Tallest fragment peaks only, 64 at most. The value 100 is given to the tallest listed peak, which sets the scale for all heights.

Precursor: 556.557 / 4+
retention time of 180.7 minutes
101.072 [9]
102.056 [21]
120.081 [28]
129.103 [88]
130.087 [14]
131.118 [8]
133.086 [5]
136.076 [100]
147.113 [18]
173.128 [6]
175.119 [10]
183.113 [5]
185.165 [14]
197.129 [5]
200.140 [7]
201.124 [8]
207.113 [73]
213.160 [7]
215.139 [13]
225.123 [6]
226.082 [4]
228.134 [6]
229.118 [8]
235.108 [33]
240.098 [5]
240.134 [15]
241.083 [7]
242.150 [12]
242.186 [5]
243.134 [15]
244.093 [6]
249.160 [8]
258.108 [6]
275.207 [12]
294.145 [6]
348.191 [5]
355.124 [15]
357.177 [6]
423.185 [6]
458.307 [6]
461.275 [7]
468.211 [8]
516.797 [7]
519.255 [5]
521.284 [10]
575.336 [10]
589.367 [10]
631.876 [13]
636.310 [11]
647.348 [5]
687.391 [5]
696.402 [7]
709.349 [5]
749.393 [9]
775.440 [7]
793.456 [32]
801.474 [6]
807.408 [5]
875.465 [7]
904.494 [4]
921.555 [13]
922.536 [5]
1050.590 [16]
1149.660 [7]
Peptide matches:
1. AYIQENLELVEKGFSNLKK [99%]
Modified residues: none
Formula: C101H163N25O31
Monoisotopic mass: 2222.1947 Da
Matched intensity: 79%
Measured neutral mass: 2222.199 Da
Fragment matches: 136.076 is imm(Y) | 129.103 is y1-H2O | 207.113 is a2 | 235.108 is b2 | 793.456 is y7 | 120.081 is imm(F) | 102.056 is imm(E) | 147.113 is y1 | 1050.590 is y9 | 243.134 is int. LE | 130.087 is y1-NH3 | 185.165 is int. LV-CO | 921.555 is y8 | 215.139 is int. LE-CO | 631.876 is y11++ | 275.207 is y2 | 242.150 is int. IQ | 575.336 is y10++ | 589.367 is y5 | 101.072 is imm(Q) | 201.124 is int. VE-CO | 229.118 is int. VE | 516.797 is y9-H2O++ | 213.160 is int. LV | 696.402 is y12++ | 200.140 is int. NL-CO | 461.275 is y8++ | 1149.660 is y10 | 775.440 is y7-H2O | 228.134 is int. NL | 225.123 is int. LE-H2O | 258.108 is int. QE | 357.177 is int. ENL | 244.093 is int. EN | 348.191 is b3 | 197.129 is y5+++ | 242.186 is int. LK | 240.098 is int. QE-H2O | 687.391 is y12-H2O++ | 226.082 is int. EN-H2O
Likely interfering peptide: AAKEYPFILDAFQR (3+, m/z 556.96): 175.119 is y1 | 521.284 is y4 | 636.310 is y5 | 749.393 is y6 | 807.408 is b7

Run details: The sample was sourced from Homo sapiens. Experimental condition: material: peripheral blood mononuclear cells; treatment: inflammatory stimulation; extract: cytoplasmic protein fraction; method: Q Exactive, shotgun LC-MS/MS. Proteolysis was carried out with trypsin. The peptide ions were fragmented by HCD.